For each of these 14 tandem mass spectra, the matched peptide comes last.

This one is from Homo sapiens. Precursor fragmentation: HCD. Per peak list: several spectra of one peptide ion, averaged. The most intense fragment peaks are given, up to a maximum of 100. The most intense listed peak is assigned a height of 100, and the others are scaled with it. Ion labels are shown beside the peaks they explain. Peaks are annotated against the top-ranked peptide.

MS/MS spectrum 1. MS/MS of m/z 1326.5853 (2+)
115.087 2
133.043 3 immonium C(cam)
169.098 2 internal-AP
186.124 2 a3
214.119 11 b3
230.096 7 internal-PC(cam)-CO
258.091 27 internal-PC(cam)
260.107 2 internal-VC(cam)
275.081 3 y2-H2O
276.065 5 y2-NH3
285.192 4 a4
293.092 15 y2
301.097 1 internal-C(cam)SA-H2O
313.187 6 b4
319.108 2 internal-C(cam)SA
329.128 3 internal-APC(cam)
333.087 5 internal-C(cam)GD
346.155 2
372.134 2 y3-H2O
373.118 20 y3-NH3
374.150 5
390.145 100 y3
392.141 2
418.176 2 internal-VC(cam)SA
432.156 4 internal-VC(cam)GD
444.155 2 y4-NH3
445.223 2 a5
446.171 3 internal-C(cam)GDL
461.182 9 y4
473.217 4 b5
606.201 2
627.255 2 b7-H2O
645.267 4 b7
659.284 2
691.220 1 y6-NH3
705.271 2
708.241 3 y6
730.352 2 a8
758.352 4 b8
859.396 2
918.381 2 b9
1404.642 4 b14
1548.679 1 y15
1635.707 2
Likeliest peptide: GGVVC(cam)GDLC(cam)VSGSRPVTGSVC(cam)SAPC(cam)N [0.99]
Order not shown by the fragments: G1-V3, G6-D7, V10-S11, G12-R14, P15-V20, C21-S22, C25-N26

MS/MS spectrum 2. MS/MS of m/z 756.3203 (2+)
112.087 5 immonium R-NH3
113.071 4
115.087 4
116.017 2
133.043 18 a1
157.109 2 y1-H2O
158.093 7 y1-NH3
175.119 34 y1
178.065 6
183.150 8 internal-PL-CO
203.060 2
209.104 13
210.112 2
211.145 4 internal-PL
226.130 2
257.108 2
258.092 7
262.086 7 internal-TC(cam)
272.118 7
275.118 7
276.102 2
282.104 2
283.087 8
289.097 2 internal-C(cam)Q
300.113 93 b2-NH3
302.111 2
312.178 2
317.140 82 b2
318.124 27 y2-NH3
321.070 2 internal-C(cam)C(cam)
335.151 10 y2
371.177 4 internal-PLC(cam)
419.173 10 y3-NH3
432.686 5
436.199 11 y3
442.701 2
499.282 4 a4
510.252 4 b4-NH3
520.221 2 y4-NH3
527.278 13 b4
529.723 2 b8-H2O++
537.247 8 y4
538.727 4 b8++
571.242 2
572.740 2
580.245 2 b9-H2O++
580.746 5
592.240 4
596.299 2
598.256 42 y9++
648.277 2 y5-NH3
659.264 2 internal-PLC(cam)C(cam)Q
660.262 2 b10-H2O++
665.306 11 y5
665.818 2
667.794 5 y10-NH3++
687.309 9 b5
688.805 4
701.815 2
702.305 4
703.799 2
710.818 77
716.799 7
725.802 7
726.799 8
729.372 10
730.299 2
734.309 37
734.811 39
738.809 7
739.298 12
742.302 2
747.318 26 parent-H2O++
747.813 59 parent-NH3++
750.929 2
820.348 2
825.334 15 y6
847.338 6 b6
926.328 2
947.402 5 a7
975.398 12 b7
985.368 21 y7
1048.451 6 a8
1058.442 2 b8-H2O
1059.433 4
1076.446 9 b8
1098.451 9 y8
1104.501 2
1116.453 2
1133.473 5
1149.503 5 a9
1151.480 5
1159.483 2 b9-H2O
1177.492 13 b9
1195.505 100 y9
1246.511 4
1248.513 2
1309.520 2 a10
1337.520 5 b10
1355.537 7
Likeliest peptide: C(cam)RPLC(cam)C(cam)QTTC(cam)R [0.99]
Order not shown by the fragments: C1-R2

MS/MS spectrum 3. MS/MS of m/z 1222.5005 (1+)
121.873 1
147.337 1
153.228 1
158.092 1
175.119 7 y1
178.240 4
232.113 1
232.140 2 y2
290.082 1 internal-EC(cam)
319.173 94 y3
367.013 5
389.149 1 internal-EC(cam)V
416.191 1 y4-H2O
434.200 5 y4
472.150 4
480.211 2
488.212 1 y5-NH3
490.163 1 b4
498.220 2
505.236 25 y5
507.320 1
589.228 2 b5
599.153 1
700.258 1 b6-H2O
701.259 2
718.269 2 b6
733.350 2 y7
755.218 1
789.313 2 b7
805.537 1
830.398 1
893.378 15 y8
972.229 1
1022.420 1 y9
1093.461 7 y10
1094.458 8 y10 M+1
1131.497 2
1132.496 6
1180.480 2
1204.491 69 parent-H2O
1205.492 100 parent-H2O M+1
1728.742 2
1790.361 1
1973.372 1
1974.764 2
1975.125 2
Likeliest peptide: EAEC(cam)VEADSGR [0.99]
Order not shown by the fragments: none

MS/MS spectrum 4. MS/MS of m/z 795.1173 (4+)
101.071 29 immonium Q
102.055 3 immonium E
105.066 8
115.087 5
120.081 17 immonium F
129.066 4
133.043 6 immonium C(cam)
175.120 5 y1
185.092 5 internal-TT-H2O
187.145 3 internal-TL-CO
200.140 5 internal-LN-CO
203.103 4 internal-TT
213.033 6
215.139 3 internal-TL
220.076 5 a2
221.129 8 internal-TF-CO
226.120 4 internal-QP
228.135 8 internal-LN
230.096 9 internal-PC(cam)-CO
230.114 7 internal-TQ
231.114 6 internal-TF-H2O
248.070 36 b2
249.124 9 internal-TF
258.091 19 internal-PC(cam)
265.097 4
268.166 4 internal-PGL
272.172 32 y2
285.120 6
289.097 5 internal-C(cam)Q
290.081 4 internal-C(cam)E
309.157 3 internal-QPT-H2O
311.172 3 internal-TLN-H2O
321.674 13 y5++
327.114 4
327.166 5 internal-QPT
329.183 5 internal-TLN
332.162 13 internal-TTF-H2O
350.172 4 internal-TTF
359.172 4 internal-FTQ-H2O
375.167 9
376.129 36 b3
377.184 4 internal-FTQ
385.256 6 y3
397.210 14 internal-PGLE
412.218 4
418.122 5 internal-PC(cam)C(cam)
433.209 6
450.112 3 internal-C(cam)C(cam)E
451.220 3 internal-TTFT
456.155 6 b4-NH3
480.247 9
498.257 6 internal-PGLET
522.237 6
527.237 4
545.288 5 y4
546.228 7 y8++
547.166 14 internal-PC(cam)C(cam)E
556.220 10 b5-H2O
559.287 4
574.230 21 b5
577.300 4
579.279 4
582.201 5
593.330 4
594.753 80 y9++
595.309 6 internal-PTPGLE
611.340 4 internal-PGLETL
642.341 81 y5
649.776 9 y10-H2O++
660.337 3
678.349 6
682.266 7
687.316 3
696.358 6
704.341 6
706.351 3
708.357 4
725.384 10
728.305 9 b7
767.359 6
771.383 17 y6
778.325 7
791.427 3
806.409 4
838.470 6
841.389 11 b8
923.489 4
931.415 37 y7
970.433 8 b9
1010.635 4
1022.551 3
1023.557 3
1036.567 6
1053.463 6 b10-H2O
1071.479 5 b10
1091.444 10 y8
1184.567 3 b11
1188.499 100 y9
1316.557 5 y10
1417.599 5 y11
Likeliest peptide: SC(cam)QPTPGLETLNLTTFTQPC(cam)C(cam)EPC(cam)LPR [0.99]
Order not shown by the fragments: S1-C2, P4-T5, P6-G7, N12-F16

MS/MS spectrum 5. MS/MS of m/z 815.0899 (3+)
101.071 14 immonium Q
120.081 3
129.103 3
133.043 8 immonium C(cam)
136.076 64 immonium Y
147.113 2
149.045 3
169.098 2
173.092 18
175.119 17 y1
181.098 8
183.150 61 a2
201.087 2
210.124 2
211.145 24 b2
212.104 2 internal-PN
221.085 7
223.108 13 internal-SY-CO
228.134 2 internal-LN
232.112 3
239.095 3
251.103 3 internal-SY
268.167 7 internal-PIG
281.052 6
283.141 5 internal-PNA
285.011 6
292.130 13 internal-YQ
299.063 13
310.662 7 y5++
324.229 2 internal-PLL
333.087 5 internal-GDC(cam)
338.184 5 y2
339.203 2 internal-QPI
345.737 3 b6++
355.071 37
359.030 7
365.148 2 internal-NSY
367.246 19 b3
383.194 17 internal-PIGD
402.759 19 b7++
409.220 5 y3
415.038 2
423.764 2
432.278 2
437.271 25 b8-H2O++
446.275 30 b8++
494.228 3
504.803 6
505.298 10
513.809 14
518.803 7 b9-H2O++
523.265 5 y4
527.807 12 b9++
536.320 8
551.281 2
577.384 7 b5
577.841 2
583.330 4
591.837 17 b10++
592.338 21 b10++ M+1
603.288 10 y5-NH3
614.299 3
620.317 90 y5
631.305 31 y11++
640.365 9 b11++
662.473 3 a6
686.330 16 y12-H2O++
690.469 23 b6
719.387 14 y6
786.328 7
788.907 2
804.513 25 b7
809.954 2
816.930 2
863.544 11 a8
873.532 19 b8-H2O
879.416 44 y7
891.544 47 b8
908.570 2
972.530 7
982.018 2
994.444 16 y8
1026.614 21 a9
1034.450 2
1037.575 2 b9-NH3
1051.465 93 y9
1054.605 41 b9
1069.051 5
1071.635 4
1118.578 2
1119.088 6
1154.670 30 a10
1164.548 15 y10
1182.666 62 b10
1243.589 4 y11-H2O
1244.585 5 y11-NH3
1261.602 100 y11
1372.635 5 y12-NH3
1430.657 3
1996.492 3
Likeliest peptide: PLRPLLNSYQPIGDC(cam)VPNAYR [0.99]
Order not shown by the fragments: P1-L2, P4-L5

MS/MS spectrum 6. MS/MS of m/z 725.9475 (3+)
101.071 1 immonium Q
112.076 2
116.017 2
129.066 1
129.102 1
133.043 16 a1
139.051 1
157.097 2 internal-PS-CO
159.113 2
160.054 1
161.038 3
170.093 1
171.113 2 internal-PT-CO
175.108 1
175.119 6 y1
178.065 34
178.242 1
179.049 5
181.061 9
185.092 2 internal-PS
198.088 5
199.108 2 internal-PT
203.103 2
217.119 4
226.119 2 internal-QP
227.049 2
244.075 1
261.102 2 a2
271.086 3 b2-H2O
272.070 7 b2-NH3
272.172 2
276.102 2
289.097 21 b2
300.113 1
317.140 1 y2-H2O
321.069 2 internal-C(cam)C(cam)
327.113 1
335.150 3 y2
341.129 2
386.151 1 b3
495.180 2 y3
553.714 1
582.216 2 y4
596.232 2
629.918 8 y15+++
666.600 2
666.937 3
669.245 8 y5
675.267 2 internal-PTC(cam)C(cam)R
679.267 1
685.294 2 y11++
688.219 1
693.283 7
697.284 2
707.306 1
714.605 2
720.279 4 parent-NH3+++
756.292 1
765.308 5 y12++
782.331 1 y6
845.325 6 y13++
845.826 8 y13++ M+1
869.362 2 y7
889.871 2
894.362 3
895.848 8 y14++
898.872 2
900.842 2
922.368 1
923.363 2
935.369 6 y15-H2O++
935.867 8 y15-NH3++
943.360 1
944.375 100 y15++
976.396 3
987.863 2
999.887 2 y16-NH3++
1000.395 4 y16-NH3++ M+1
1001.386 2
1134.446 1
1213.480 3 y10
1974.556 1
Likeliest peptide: C(cam)QPTC(cam)C(cam)RPSC(cam)SISSC(cam)C(cam)R [0.99]
Order not shown by the fragments: C1-Q2, P8-C10

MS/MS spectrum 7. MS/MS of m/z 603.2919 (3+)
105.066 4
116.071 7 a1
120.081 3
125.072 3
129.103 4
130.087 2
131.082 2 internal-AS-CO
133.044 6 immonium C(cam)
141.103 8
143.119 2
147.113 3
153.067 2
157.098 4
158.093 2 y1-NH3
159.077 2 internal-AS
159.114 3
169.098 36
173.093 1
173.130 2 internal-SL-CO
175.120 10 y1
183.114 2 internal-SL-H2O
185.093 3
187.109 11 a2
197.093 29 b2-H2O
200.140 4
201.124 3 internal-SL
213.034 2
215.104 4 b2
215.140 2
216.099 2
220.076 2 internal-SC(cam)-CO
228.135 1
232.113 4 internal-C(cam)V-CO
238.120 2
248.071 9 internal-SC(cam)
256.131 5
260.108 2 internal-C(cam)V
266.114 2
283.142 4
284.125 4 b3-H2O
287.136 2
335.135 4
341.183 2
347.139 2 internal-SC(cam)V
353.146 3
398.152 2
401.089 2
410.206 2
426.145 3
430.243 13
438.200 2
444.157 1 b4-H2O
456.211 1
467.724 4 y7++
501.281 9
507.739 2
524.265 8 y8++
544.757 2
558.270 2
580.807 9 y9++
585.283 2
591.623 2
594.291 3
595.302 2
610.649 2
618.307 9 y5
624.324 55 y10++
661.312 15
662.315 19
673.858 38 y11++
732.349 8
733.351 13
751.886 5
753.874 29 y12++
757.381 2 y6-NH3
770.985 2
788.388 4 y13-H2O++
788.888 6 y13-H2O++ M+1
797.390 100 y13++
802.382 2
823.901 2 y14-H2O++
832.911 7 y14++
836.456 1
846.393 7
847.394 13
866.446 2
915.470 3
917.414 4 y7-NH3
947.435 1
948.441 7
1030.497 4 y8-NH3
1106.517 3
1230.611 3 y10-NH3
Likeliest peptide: (ac)-TASC(cam)VSLLC(cam)RPVC(cam)SR [0.99]
Order not shown by the fragments: C9-R10, P11-S14

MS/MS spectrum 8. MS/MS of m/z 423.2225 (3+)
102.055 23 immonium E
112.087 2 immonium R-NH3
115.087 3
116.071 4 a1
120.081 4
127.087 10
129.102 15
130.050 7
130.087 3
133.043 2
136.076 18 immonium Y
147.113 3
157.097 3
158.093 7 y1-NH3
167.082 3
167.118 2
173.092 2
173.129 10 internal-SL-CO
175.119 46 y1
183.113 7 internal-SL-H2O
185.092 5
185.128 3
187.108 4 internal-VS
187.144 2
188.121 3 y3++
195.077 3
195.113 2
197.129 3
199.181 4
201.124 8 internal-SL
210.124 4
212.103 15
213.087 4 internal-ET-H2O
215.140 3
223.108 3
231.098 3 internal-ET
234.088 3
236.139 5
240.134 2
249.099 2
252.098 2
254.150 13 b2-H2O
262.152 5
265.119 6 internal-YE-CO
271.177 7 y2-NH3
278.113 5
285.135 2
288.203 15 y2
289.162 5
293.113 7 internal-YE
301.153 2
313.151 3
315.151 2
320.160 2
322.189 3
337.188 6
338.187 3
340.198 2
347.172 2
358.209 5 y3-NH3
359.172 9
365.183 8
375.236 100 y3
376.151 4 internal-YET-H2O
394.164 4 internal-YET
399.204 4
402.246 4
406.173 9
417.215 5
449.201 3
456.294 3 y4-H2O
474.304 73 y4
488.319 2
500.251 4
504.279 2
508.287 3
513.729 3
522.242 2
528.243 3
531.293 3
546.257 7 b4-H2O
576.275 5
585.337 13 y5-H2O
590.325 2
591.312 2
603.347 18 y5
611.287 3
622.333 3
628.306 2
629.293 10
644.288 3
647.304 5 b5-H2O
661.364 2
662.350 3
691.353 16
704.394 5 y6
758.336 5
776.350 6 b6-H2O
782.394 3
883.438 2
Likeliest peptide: (ac)-TKYETEVSLR [0.99]
Order not shown by the fragments: T1-E4

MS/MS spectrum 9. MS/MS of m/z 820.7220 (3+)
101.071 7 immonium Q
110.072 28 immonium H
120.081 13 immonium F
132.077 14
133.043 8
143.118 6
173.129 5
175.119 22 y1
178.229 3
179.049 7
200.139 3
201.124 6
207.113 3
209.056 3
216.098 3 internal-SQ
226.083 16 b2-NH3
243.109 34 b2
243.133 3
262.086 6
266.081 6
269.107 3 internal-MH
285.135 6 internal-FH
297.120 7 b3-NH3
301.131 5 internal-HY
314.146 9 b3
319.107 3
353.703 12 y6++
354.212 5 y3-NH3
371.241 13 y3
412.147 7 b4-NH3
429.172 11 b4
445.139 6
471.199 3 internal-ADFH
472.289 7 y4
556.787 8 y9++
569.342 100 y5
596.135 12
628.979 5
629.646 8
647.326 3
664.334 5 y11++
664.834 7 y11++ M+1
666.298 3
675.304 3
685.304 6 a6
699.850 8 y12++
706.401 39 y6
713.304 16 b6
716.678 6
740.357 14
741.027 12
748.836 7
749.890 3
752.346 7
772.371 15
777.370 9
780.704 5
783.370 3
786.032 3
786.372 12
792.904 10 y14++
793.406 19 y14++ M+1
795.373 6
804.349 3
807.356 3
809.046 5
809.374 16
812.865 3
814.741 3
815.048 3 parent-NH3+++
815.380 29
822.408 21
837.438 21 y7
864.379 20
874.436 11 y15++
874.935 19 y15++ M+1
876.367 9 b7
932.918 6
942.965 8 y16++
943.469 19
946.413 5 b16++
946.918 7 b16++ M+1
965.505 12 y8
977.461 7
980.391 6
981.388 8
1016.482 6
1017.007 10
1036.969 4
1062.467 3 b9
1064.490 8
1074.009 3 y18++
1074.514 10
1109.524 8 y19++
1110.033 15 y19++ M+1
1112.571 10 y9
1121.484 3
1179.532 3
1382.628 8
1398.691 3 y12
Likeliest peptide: NQADFHYSVASQFQMHPTPVR [0.99]
Order not shown by the fragments: N1-Q2, S8-V9, S11-Q12, P19-V20

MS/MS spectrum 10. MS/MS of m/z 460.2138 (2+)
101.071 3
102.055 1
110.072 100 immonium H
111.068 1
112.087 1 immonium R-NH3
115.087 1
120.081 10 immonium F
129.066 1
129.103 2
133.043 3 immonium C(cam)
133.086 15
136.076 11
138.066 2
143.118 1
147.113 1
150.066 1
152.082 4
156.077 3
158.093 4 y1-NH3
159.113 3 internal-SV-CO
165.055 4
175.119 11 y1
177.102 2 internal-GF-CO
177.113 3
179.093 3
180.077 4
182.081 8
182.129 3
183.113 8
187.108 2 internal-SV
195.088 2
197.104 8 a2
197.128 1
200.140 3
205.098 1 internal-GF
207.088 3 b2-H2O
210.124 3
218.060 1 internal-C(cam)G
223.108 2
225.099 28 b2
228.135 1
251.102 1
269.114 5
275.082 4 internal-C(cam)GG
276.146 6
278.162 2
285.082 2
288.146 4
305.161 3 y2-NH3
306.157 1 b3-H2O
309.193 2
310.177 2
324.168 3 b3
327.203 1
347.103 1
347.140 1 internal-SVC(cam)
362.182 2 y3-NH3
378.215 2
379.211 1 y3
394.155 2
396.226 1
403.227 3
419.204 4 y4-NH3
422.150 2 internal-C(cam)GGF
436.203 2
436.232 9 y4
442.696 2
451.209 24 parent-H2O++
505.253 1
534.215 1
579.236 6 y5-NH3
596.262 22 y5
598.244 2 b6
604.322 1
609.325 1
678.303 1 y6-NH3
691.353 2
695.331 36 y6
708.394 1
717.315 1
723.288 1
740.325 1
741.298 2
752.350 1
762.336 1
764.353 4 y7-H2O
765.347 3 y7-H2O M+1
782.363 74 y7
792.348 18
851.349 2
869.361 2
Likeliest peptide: HSVC(cam)GGFR [0.99]
Order not shown by the fragments: none

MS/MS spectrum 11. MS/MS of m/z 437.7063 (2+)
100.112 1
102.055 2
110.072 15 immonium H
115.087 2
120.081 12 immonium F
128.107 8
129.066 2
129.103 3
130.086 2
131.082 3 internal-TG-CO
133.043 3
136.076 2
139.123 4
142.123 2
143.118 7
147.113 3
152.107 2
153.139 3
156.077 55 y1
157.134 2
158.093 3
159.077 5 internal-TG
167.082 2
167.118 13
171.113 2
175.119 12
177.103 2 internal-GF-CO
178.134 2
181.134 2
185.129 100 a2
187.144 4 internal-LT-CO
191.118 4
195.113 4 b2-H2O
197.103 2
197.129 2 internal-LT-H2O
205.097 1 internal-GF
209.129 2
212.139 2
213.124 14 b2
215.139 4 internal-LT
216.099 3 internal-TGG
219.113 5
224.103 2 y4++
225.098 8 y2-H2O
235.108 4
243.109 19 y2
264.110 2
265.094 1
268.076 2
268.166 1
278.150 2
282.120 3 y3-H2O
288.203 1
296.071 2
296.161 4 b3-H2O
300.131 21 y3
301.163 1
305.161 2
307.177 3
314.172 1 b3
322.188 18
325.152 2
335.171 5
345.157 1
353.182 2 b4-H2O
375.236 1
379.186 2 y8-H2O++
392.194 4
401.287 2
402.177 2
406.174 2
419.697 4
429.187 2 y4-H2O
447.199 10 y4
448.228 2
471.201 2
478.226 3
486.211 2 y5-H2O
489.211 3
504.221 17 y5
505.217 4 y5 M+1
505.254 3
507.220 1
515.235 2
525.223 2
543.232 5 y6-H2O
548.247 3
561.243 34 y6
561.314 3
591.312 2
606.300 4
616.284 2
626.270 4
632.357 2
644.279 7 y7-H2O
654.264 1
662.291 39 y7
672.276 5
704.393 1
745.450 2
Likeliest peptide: (ac)-GLTGGFGSH [0.99]
Order not shown by the fragments: G1-L2

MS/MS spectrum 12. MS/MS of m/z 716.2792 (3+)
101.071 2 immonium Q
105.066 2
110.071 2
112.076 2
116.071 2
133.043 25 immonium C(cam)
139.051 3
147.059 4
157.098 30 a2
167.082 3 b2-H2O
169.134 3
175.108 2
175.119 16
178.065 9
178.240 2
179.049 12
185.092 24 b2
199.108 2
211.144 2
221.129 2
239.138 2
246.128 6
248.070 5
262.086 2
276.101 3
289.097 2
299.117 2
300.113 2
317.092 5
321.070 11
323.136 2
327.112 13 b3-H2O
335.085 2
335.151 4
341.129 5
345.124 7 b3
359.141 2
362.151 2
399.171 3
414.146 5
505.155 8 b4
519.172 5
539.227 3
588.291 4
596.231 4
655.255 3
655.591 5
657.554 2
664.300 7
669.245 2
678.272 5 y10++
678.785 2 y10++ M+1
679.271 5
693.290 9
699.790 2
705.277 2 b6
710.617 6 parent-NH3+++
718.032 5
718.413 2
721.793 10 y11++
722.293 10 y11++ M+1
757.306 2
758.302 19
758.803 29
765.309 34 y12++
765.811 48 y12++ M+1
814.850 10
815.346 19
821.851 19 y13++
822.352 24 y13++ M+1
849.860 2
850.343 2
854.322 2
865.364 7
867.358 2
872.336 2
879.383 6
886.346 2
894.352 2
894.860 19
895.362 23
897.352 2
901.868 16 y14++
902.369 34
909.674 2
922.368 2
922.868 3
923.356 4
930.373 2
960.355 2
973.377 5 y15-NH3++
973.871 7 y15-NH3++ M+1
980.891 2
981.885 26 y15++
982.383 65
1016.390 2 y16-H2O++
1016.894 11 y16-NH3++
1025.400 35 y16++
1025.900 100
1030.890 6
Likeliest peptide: PSC(cam)C(cam)ISSC(cam)YRPQC(cam)C(cam)QPS [0.90]
Order not shown by the fragments: C8-S17

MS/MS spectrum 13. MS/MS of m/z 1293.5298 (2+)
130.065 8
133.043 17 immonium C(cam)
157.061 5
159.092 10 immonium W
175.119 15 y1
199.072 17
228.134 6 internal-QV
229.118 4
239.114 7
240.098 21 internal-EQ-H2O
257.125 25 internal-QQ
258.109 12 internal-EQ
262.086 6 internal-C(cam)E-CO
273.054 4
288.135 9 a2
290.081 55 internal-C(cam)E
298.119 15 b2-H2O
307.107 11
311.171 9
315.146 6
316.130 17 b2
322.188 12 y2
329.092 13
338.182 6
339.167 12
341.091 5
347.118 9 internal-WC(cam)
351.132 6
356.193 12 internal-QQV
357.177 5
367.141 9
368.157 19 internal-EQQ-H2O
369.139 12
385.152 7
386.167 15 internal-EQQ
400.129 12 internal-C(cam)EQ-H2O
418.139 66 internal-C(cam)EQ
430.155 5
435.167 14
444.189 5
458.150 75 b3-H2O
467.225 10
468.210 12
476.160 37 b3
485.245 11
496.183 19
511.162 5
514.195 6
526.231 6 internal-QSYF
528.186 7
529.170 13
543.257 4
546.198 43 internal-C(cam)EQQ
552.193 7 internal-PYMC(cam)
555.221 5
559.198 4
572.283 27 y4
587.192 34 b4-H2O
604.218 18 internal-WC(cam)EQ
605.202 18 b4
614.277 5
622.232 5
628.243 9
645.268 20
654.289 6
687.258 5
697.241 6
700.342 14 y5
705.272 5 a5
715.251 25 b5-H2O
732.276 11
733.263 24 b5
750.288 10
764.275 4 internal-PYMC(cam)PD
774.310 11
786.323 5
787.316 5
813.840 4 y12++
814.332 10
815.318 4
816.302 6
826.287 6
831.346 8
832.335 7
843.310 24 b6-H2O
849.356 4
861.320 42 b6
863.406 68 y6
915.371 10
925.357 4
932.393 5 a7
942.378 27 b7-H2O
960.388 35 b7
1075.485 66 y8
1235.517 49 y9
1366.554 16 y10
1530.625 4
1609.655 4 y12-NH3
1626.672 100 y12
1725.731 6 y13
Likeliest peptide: EWC(cam)EQQVPYMC(cam)PDYQSYFR [0.99]
Order not shown by the fragments: E1-W2, P8-Y9, P12-D13, S16-Y17

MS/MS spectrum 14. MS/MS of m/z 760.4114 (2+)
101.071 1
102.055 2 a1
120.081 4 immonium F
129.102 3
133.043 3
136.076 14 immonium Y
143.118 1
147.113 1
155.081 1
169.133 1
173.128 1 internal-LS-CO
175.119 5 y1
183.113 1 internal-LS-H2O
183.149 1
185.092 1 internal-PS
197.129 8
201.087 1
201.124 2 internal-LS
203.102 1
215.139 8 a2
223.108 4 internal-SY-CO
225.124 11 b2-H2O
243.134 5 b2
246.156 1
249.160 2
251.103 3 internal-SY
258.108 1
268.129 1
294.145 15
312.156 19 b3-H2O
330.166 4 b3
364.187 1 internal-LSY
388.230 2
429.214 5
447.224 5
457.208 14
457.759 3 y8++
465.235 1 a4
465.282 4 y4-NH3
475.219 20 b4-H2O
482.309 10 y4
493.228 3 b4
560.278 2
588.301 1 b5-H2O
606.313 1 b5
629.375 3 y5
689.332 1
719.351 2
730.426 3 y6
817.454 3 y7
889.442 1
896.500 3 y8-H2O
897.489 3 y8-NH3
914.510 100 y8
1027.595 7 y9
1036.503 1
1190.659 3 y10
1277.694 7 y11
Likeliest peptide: (ac)-SLSYIPSTFPPLR [0.99]
Order not shown by the fragments: S1-L2, P10-L12